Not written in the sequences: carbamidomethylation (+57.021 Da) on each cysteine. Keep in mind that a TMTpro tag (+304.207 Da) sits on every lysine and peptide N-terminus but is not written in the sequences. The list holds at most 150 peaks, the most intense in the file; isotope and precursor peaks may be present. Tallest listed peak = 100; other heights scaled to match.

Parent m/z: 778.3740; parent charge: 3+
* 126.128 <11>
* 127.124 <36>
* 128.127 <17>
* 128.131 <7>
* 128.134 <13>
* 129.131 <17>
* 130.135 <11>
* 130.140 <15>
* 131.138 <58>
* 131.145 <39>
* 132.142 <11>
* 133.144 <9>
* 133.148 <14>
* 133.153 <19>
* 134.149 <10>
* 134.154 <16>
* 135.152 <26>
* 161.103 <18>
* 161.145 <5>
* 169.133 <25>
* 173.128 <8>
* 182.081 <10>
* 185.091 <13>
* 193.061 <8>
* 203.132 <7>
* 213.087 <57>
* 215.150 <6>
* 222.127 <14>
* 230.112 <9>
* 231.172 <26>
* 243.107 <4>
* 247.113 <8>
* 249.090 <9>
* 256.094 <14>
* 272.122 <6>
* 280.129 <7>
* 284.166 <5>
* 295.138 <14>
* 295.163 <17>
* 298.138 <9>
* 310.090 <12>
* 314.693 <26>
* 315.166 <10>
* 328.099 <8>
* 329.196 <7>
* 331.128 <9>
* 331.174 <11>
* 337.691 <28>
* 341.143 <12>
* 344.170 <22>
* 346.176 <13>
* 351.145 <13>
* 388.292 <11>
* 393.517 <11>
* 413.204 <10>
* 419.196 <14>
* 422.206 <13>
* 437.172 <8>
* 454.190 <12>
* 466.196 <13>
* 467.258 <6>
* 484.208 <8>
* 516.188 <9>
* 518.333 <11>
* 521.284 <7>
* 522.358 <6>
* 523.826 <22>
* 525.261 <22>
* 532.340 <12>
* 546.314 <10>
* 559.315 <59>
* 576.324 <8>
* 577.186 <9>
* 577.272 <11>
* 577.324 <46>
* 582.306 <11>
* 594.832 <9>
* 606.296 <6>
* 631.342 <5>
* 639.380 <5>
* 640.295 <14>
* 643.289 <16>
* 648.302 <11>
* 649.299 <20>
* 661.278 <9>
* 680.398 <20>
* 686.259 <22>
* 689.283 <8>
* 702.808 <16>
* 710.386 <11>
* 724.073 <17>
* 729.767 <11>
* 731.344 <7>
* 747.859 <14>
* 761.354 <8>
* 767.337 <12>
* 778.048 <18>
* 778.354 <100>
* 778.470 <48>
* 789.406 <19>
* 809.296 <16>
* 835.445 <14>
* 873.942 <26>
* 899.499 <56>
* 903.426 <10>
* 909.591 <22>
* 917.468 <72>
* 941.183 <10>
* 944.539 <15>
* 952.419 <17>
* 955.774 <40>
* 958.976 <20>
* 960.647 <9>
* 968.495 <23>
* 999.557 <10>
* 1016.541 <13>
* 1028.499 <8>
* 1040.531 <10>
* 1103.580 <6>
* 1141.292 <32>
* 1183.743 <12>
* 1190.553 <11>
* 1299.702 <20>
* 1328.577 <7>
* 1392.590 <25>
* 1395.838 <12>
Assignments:
tag reporter 126.13
tag reporter 127.12
tag reporter 128.13
tag reporter 128.13
tag reporter 128.13
tag reporter 129.13
tag reporter 130.14
tag reporter 130.14
tag reporter 131.14
tag reporter 131.15
tag reporter 132.14
tag reporter 133.14
tag reporter 133.15
tag reporter 133.15
tag reporter 134.15
tag reporter 134.15
tag reporter 135.15
y1 182.08
y2 295.16
b3-H2O 559.32
b3 577.32
b5 789.41
b6 917.47
b7 1016.54
b8 1103.58
b10 1299.70
Proposed peptide: QGSPDQVSPVSEM[Oxidation]TSTSLY
Probability correct: 60%
Not ruled out: QGSPDQVSP[Oxidation]VSEMTSTSLY, 15%
Same sequence; the site is what is uncertain.
Precursor neutral mass: 2332.100 Da

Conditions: The sample derives from Homo sapiens. The sample: run type: fraction series; material: spinal cord tissue; extract: high-pH reversed-phase peptide fraction; fraction: 54. The enzyme used for digestion was trypsin. Acquisition: HCD on Orbitrap Astral.